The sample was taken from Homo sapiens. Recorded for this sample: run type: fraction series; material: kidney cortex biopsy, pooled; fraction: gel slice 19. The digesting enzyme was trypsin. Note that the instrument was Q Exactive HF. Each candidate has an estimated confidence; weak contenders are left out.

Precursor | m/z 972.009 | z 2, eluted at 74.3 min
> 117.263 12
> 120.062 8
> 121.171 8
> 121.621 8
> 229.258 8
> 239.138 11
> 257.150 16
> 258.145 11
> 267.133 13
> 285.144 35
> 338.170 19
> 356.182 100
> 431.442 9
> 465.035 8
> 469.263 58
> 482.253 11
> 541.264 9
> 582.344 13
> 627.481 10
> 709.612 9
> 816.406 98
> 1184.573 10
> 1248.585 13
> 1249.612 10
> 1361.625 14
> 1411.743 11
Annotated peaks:
a2 257.150
y2-H2O 258.145
b2-H2O 267.133
b2 285.144
b3-H2O 338.170
b3 356.182
b4 469.263
int PAEKD 541.264
b5 582.344
y7 816.406
y11-CH4SO 1184.573
y11 1248.585
First choice: [Acetyl]-ELAILLGM[Oxidation]LDPAEKDEK
Estimated probability: 40%
Precursor neutral mass: 1942.003 Da